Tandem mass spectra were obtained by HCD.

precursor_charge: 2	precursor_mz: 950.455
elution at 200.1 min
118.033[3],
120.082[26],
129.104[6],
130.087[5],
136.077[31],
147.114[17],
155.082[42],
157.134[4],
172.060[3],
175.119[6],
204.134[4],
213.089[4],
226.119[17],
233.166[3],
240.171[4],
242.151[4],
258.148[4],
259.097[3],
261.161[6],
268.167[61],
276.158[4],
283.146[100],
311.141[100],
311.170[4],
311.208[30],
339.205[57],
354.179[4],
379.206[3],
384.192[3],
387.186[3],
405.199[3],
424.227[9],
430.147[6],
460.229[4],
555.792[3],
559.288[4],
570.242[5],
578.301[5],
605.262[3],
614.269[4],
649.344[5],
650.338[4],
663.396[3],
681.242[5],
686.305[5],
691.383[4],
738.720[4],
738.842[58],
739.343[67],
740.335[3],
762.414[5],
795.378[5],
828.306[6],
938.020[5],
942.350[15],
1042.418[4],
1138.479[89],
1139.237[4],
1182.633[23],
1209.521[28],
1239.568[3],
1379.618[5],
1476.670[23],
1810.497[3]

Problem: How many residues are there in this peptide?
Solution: 16 residues.

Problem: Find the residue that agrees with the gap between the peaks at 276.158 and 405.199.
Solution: The gap amounts to 129.041; the matching residue is glutamate (E) at residue mass 129.043.

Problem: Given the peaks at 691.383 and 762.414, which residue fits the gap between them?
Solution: That is a gap of 71.031, so it matches alanine (A) (residue mass 71.037).

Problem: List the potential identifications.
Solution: FYLPGLAPVN[Deamidated]FC[Carbamidomethyl]DEEK, probability 99%

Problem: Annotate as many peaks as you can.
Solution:
ion	m/z
Imm-F	120.082
y1-H2O	129.104
y1-NH3	130.087
Imm-Y	136.077
y1	147.114
PG internal	155.082
GLA internal	242.151
y2-H2O	258.148
LPG internal	268.167
y2	276.158
a2	283.146
b2	311.141
PGLA internal	339.205
y3-H2O	387.186
y3	405.199
b3	424.227
b5	578.301
y10++	605.262
b6	691.383
y13++	738.842
y13++ 13C	739.343
b7	762.414
y14++	795.378
y7	942.350
y9	1138.479
y10	1209.521
y12	1379.618
y13	1476.670

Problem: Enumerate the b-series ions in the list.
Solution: b2, b3, b5, b6 and b7.

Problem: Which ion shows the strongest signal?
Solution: m/z 283.146 is a2: the first 2 residues (FY), charge 1+, minus CO.